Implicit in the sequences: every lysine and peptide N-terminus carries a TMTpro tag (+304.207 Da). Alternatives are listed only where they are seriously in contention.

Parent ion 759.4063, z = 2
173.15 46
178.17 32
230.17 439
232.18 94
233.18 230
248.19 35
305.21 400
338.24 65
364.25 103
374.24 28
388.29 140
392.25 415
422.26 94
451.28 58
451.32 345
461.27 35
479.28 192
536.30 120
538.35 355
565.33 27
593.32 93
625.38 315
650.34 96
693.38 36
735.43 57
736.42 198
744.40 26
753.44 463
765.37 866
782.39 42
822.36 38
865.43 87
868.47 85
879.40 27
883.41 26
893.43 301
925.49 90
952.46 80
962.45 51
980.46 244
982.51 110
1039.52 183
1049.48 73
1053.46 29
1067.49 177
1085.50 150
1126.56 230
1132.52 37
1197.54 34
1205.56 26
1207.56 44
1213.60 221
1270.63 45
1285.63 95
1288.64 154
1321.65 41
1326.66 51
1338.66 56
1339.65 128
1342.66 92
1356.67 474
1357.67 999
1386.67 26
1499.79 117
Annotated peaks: 451.32 is y1, 538.35 is y2, 625.38 is y3, 753.44 is y4, 868.47 is y5, 925.49 is y6, 982.51 is y7, 1039.52 is y8, 1126.56 is y9, 392.25 is b1, 479.28 is b2, 536.30 is b3, 593.32 is b4, 650.34 is b5, 765.37 is b6, 893.43 is b7, 980.46 is b8, 1067.49 is b9, 735.43 is y4-H2O, 736.42 is y4-NH3, 461.27 is b2-H2O, 962.45 is b8-H2O, 1049.48 is b9-H2O, 364.25 is a1, 451.28 is a2, 565.33 is a4, 865.43 is a7, 952.46 is a8, 305.21 is whole tag
Proposed sequence: SSGGGDQSSK
How sure: confident
Other candidates: none in contention
Modifications: only the fixed ones
Monoisotopic mass: 1516.7978 Da
Precursor error: +0.1 ppm
Intensity explained: 58%
Bond coverage: 9 of 9
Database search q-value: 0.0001
Taxon: Mus musculus
Measured neutral mass: 1516.798 Da

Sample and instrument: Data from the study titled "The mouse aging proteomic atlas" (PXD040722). The sample originates from Mus musculus. Sample conditions: strain: C57BL/6J; genotype: wild type; mixed in run: ages 6, 15, 24 and 30 months. Proteolytic enzyme: trypsin. Measured on Orbitrap Fusion Lumos.